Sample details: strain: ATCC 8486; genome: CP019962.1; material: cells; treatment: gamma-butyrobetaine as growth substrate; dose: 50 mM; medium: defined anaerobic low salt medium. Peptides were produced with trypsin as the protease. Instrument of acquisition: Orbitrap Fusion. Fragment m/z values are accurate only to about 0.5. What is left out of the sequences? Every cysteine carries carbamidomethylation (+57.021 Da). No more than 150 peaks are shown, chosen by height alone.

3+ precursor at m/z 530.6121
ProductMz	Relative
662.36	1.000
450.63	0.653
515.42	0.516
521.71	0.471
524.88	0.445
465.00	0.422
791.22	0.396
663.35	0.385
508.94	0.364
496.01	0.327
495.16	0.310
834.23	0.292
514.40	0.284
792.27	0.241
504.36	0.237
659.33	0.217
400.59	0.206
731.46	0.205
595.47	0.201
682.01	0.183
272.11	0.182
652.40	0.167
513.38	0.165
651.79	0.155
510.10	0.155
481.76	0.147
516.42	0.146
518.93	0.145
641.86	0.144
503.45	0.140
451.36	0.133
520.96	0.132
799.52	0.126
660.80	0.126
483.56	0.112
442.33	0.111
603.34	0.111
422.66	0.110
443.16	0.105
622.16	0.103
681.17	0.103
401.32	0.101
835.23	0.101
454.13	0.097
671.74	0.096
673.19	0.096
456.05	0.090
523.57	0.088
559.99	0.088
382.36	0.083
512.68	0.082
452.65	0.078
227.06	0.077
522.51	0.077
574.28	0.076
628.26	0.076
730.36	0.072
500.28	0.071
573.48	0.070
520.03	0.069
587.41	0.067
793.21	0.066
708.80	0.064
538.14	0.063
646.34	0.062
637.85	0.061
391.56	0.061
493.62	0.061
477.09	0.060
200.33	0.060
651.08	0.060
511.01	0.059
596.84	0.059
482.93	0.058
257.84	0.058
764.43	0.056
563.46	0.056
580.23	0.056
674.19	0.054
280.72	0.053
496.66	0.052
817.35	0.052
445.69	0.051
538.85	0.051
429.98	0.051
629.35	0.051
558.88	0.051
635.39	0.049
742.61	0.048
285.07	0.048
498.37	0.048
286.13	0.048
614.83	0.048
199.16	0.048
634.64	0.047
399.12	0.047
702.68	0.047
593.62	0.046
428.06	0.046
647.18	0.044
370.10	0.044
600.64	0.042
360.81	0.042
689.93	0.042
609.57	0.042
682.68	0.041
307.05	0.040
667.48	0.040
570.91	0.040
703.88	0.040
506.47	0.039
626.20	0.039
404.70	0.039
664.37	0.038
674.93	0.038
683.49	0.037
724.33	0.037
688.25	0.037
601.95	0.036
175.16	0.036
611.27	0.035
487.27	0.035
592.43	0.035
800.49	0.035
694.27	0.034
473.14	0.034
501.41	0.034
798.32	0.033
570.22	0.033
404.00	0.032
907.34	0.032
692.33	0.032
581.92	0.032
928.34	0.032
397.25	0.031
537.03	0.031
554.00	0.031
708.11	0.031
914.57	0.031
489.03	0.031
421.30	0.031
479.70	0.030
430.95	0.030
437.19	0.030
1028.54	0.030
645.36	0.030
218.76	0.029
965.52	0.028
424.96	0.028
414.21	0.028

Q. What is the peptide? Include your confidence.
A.
1. LREDNYHFNLLR: 99%

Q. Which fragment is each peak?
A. 175.16 y1, 400.59 y6^2, 401.32 y3, 465.00 b7^2, 481.76 y7^2, 514.40 b4, 515.42 y4, 516.42 y4 isotope, 524.88 precursor-18^3, 595.47 b9^2, 628.26 b5, 651.79 b10^2 or y10-18^2, 660.80 y10^2, 662.36 y5, 663.35 y5 isotope, 791.22 b6, 792.27 b6 isotope, 799.52 y6, 800.49 y6 isotope

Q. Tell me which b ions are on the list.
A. b4, b5, b6, b7 and b9.

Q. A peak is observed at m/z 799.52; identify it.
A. m/z 799.52 is y6: the last 6 residues (HFNLLR), charge 1+.